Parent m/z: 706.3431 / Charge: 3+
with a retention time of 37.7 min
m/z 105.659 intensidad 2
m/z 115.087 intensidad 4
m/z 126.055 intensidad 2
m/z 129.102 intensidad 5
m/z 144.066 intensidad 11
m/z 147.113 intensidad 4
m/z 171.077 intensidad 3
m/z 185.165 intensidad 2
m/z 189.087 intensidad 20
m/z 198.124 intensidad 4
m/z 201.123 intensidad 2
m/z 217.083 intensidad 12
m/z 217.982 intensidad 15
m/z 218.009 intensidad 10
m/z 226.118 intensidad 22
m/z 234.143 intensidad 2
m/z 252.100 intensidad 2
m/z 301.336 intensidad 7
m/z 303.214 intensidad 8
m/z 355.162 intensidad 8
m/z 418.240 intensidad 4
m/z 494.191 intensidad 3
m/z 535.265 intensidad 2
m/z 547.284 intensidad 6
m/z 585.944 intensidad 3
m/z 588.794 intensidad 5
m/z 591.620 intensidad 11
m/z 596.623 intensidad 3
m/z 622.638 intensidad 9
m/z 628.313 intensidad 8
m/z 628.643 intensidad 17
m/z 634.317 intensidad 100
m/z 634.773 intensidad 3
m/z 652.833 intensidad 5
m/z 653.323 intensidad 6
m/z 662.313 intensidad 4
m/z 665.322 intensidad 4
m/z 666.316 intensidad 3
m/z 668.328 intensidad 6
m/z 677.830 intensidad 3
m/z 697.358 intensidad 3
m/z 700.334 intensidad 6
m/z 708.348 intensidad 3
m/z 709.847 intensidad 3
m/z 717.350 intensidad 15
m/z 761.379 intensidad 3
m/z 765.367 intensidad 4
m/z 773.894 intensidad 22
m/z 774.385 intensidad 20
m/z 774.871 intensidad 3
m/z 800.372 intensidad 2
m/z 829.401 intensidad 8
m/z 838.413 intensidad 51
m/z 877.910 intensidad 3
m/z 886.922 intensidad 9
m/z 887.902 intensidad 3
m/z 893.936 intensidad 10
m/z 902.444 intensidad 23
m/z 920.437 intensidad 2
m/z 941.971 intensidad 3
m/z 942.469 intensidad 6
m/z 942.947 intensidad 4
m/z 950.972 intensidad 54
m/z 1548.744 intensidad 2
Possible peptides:
* DTPQELEQTRSAVDEDRK (prob. 99%)
Modified residues: none
Molecular formula: C85H141N27O36
Explained intensity: 67%
Bond coverage: 12 of 17
Protein match: Cullin-2 (Cul2, Q9D4H8)
Position in protein: 660-677
Stretches of unproven order: D1-T2, Q8-A12
Matched peaks: y1-H2O at 129.102 | y1 at 147.113 | a2 at 189.087 | PQ-CO internal at 198.124 | b2 at 217.083 | PQ internal at 226.118 | y2 at 303.214 | PQE internal at 355.162 | y3 at 418.240 | y4 at 547.284 | y16+++ at 634.317 | y11++ at 652.833 | y5 at 662.313 | b6-H2O at 666.316 | precursor-H2O+++ at 700.334 | y12-H2O++ at 708.348 | y12++ at 717.350 | y6 at 761.379 | y13++ at 773.894 | y14-H2O++ at 829.401 | y14++ at 838.413 | y15-NH3++ at 893.936 | y15++ at 902.444 | y16-H2O++ at 941.971 | y16-NH3++ at 942.469 | y16++ at 950.972

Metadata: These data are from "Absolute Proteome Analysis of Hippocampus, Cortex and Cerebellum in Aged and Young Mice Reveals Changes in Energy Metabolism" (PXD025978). Species of origin: Mus musculus. Sample conditions: strain: C57BL/10J; extract: SDS lysate, MED FASP LysC and trypsin digest. Cleaved with trypsin. Fragmentation was carried out by HCD, with Q Exactive HF as the instrument.